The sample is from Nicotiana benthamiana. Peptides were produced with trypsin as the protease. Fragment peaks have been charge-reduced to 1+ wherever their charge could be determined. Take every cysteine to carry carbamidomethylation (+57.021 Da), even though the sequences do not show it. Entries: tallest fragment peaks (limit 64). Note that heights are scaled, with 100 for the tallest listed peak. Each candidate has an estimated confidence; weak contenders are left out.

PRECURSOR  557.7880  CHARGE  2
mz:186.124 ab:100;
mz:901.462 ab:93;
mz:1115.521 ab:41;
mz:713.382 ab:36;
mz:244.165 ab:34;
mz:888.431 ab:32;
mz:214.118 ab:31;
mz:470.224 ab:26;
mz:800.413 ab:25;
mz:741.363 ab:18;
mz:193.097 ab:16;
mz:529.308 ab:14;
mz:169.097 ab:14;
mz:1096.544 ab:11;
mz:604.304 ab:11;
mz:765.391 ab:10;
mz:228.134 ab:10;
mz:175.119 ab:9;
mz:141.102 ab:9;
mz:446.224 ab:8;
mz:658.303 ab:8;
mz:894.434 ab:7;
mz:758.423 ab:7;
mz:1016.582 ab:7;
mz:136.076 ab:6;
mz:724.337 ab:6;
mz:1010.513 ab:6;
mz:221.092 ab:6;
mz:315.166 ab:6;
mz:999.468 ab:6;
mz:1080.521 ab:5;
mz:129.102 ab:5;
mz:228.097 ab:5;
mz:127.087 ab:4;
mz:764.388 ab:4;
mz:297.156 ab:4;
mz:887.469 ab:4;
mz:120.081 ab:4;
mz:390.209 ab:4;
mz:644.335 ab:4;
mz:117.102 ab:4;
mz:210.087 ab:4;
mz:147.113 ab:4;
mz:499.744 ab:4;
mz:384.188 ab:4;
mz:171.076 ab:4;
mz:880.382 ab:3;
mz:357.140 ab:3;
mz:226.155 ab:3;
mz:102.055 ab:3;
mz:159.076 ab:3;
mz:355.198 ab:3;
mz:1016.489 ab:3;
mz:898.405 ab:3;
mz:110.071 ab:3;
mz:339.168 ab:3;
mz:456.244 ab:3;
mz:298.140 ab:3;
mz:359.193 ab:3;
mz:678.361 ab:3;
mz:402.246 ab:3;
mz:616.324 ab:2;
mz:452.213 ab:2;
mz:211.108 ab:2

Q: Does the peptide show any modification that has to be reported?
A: The answer is no.

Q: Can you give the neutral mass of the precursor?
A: Neutral mass: 1113.561 Da; formula: (m/z − 1.00728) × 2.

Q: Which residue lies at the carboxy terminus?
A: It is lysine (K).

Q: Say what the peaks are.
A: 186.124 (a2); 901.462 (y9); 713.382 (y7); 244.165 (y2); 214.118 (b2); 470.224 (internal PAVSD); 800.413 (y8); 169.097 (internal PA); 141.102 (internal PA-CO); 446.224 (y4); 315.166 (b3); 129.102 (y1-H2O); 297.156 (b3-H2O); 147.113 (y1); 384.188 (b4-H2O); 226.155 (y2-H2O); 355.198 (internal SPAV); 298.140 (b3-NH3); 359.193 (y3); 616.324 (y6)

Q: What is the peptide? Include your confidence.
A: NVTSPAVSDPK
Posterior probability: 0.99

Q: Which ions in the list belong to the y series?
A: y1, y2, y3, y4, y6, y7, y8 and y9.

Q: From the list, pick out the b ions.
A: b2 and b3.

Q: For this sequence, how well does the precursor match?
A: Theoretical m/z 557.7906; mass error -4.6 ppm.

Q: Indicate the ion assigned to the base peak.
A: m/z 186.124 is identified as a2, representing the first 2 residues (NV), charge 1+, minus CO.